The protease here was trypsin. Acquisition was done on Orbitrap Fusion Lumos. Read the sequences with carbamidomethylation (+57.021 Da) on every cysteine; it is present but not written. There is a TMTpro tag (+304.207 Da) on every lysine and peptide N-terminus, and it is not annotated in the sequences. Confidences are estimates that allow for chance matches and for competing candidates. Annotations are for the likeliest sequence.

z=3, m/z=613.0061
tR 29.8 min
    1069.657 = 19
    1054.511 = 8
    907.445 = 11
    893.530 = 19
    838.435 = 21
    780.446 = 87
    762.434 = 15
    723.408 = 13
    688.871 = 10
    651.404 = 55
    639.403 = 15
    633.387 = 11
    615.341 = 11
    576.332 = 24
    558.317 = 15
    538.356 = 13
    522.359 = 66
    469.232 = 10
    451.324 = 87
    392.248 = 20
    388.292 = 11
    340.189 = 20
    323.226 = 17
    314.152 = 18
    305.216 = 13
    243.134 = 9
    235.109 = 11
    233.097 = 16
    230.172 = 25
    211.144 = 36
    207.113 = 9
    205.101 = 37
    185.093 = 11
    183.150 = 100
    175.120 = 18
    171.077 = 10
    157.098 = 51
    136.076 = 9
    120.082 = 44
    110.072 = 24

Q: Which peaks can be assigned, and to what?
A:
120.082  immonium F
305.216  whole tag
392.248  b1
451.324  y1
538.356  y2
558.317  b3-H2O
576.332  b3
639.403  y3
723.408  b4
838.435  b5

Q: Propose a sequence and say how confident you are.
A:
  SPSFDTSTATSK [90%]

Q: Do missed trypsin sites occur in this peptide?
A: None present.